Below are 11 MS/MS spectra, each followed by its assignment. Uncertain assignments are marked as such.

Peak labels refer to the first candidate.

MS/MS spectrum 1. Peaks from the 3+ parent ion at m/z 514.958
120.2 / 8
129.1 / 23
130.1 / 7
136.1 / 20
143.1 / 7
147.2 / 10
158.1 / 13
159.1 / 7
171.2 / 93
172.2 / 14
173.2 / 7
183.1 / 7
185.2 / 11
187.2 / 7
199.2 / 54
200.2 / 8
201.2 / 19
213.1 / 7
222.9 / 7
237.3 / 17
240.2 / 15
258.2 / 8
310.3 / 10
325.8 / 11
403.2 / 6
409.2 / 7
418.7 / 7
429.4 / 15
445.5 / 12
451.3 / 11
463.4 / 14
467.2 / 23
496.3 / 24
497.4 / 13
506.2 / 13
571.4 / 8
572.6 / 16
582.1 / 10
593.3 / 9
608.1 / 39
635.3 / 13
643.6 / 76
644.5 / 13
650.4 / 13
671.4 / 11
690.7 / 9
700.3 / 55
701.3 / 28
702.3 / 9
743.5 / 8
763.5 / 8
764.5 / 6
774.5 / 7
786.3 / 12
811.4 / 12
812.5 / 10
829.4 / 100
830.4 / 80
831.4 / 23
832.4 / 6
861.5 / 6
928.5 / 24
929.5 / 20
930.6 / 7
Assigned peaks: y11++ at 643.6; y12++ at 700.3; y10++ at 608.1; y12+++ at 467.2; y9++ at 572.6; y11+++ at 429.4; b3-H2O at 240.2; y1-NH3 at 158.1; y13++ at 743.5; b3 at 258.2; y3++ at 222.9
Call: GSLAADKVVEEIRR
P(correct): 0.75
Precursor neutral mass: 1541.852 Da

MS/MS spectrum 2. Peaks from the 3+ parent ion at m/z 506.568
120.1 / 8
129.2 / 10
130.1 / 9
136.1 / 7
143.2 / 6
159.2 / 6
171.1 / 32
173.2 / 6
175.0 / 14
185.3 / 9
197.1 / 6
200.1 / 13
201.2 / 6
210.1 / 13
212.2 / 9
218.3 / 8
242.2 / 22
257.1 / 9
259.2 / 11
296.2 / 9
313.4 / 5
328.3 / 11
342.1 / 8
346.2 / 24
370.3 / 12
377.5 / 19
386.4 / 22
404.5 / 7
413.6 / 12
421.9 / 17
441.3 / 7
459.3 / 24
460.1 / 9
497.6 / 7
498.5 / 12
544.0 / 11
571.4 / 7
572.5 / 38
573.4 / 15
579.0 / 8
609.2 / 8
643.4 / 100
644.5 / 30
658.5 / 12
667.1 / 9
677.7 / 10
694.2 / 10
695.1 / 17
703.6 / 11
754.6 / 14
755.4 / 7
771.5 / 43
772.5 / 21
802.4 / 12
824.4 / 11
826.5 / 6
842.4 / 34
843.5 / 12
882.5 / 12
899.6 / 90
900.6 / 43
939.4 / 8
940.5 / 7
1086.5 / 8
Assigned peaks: y1 or a2 at 175.0; y11++ at 658.5; y8++ at 544.0; y6 at 824.4; b7 or y12++ at 694.2; Imm-F at 120.1; y7 at 939.4; y8 at 1086.5
Call: MAGTAFDFENMKR
P(correct): 0.40
Precursor neutral mass: 1516.682 Da

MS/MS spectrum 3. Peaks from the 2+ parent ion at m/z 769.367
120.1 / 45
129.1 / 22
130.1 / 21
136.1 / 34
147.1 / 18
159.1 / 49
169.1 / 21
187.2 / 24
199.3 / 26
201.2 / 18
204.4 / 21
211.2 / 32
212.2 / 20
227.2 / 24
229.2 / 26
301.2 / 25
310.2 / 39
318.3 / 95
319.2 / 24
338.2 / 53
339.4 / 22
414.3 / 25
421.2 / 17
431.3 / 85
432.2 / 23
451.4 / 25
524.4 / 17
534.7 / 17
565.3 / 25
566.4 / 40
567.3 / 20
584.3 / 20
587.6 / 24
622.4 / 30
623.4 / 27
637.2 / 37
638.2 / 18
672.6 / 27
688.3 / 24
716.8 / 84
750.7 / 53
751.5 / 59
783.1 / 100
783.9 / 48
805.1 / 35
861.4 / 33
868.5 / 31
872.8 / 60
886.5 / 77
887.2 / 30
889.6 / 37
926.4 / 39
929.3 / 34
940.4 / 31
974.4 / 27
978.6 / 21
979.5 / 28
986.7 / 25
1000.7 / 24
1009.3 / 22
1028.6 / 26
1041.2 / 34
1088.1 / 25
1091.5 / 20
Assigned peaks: none made
Call: unidentified
Precursor neutral mass: 1536.719 Da

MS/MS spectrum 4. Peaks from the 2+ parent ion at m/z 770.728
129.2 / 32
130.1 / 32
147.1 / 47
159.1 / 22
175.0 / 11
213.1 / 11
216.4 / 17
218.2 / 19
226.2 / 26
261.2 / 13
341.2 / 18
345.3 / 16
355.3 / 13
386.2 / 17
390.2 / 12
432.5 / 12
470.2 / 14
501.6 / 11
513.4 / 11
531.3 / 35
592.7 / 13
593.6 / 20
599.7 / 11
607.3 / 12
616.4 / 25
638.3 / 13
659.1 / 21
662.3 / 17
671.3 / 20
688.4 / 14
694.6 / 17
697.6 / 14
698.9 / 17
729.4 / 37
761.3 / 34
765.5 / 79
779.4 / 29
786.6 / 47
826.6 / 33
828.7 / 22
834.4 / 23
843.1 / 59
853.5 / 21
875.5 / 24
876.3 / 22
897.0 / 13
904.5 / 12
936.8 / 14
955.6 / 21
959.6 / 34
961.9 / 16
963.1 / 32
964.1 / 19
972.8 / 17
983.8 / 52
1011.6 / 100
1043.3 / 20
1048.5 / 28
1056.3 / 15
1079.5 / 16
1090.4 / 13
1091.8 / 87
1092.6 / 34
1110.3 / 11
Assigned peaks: none made
Call: none found
Precursor neutral mass: 1539.441 Da

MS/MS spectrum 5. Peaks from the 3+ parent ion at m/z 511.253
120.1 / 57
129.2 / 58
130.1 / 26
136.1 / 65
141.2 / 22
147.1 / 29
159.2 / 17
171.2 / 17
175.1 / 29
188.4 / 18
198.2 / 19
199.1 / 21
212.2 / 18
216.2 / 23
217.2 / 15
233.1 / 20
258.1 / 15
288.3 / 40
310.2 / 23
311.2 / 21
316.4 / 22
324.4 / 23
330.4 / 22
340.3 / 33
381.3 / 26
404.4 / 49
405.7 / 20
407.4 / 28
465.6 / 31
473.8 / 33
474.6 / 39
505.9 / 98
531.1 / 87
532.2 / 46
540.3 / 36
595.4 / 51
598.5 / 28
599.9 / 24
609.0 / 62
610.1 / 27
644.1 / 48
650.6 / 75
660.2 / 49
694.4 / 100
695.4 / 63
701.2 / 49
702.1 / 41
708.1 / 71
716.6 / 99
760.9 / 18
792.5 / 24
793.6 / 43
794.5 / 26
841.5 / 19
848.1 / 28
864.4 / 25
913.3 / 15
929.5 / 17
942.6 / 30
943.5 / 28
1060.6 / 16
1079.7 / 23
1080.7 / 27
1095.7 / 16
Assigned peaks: none made
Call: no confident match
Precursor neutral mass: 1530.737 Da

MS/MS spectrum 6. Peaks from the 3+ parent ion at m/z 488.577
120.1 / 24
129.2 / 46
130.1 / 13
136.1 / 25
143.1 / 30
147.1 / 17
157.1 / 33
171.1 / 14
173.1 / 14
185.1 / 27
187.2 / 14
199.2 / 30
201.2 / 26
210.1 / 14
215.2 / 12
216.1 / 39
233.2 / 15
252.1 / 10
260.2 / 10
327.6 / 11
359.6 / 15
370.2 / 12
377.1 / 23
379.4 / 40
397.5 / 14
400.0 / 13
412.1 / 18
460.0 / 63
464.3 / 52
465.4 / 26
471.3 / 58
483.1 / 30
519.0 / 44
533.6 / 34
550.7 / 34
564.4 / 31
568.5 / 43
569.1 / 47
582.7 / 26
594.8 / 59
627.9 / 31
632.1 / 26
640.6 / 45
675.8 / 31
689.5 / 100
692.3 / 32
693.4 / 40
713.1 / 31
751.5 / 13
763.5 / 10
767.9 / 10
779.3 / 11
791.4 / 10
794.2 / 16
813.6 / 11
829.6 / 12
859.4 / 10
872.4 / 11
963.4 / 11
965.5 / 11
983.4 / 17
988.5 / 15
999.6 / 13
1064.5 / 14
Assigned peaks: none made
Call: unassigned
Precursor neutral mass: 1462.709 Da

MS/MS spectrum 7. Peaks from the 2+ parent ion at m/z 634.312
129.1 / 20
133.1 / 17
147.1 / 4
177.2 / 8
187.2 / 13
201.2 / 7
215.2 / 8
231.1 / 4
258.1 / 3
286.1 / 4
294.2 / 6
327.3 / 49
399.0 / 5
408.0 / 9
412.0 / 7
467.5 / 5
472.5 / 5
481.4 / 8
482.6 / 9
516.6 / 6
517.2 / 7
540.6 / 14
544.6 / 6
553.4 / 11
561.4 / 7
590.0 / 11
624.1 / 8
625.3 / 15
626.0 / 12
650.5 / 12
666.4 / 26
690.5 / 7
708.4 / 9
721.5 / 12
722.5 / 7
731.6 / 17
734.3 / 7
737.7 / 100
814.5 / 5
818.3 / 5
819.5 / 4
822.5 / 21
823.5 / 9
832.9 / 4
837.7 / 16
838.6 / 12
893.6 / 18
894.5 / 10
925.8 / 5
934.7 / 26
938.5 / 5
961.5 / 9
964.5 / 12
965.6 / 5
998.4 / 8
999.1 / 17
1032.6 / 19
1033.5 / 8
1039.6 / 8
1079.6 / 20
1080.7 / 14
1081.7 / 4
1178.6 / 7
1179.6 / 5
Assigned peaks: prec-H2O++ at 625.3; y6 at 708.4; y9 at 1039.6; a2 at 201.2; y5 at 561.4; y8 at 938.5
Call: EVTTEFTVDAR
P(correct): 0.75
Precursor neutral mass: 1266.609 Da

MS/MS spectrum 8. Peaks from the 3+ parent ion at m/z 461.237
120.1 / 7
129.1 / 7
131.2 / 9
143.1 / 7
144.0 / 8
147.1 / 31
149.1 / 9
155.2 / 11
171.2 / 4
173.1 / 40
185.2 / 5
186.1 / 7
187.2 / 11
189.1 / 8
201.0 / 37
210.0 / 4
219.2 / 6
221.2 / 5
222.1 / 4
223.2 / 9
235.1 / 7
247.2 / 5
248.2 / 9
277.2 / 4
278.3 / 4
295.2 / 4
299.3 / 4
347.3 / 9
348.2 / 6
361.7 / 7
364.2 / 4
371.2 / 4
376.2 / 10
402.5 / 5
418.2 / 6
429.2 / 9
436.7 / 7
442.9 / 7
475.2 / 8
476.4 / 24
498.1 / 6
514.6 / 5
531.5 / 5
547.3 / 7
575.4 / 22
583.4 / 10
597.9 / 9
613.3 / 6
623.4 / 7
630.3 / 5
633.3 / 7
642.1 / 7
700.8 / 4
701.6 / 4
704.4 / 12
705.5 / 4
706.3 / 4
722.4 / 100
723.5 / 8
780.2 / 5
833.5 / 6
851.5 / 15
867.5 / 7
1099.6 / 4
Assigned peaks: none made
Call: no reliable match
Precursor neutral mass: 1380.689 Da

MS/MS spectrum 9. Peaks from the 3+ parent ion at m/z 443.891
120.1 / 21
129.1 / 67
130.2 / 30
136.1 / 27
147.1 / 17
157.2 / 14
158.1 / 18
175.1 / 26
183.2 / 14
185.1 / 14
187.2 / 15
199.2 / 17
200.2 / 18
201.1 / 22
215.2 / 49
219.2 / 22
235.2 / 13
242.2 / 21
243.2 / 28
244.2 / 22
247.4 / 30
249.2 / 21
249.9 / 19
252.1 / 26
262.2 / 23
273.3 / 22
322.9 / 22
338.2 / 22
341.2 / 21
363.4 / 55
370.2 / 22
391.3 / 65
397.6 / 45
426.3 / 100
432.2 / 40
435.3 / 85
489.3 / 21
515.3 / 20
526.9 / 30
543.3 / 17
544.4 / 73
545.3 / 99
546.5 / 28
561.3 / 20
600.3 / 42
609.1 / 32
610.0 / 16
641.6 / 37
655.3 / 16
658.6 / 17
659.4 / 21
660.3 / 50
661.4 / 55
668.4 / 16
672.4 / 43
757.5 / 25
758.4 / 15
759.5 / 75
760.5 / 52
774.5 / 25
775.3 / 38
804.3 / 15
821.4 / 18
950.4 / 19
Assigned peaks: y4 at 545.3; y8++ at 544.4; y1-H2O at 129.1; y8+++ at 363.4; a2 at 215.2; b5 at 672.4; y9++ at 609.1; b2 at 243.2; Imm-Y at 136.1; y4++ at 273.3; Imm-F at 120.1; y7 at 950.4; y6 at 821.4; y5 at 658.6; y1 at 147.1
Call: LEHEYIHNFK
P(correct): 0.98
Modifications: none | Precursor neutral mass: 1328.651 Da

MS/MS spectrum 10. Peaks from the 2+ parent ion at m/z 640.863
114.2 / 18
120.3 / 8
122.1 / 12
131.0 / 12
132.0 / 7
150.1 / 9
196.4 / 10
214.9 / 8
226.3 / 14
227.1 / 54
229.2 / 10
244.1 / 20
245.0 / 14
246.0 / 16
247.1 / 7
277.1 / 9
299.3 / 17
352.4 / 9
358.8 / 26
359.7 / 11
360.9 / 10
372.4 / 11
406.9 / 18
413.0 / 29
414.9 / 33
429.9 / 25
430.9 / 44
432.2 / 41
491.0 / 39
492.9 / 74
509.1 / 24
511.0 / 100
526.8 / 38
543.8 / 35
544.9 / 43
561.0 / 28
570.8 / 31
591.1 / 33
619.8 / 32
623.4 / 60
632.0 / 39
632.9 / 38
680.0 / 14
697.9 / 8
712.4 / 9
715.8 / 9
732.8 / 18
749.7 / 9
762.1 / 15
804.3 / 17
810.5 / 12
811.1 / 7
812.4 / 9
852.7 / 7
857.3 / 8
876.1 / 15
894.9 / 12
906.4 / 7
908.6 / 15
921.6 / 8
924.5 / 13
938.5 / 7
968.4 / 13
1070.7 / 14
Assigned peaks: none made
Call: not identified
Precursor neutral mass: 1279.711 Da

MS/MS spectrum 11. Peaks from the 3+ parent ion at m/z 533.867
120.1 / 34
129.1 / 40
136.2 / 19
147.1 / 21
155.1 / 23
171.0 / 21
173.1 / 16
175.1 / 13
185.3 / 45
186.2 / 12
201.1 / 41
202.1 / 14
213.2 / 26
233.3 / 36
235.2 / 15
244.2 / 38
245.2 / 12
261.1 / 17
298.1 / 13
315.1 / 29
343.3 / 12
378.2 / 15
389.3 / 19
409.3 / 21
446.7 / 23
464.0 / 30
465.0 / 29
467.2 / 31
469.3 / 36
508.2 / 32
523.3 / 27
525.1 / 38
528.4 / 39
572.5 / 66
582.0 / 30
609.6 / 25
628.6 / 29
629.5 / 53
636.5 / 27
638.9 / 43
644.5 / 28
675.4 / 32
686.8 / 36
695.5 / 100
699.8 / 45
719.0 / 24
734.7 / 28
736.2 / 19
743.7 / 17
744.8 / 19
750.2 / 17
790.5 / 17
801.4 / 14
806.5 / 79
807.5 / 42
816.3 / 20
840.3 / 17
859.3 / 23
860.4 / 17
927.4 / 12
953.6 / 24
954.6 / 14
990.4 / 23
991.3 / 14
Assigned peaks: none made
Call: no confident match
Precursor neutral mass: 1598.579 Da

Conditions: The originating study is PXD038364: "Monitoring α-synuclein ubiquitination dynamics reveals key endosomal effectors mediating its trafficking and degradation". The sample under study is from Homo sapiens. The study asks how newly ubiquitinated alpha-synuclein is trafficked and degraded, using a fluorescence complementation assay in living cells. Alpha-synuclein immunoprecipitates from HEK293 cells co-expressing alpha-synuclein with wild-type or conjugation-deficient (deltaGG) ubiquitin were analysed by label-free LC-MS/MS to find interacting proteins and ubiquitin chain types. The peptides result from digestion with trypsin. Fragment tolerance: 0.5 m/z.